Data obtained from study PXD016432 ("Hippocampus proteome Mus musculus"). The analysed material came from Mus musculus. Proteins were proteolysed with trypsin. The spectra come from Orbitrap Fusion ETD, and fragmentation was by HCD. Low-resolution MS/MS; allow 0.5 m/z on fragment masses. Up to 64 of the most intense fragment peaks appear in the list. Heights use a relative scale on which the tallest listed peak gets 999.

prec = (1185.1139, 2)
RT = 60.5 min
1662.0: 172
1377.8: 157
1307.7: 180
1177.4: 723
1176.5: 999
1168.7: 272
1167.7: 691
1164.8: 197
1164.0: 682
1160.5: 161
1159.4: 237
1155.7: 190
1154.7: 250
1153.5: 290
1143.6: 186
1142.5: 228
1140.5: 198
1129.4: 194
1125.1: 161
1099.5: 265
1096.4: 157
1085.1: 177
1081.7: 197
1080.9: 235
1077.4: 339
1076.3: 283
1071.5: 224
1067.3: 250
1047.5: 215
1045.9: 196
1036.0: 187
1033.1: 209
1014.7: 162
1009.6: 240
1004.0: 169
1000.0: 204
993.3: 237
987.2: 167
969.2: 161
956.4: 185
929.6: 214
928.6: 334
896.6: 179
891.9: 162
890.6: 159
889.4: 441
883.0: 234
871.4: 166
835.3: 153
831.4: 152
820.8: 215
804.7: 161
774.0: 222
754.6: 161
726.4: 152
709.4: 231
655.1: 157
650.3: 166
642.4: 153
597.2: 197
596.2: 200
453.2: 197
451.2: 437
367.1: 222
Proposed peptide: (carb)-EQASHLGGAVFSGAGNIAAATGLVK
Estimated confidence: very likely
PTMs: carbamylation on the N-terminus
Chemical formula: C102H165N31O34
Bond coverage: 6 of 24
Species: Mus musculus
Precursor neutral mass: 2368.213 Da
Fragment ions:
y13+	1142.5
y17++	774.0
b5+	596.2
b6+	709.4
b10+	993.3
b11+	1140.5
y7-NH3+	642.4
y13+ iso1	1143.6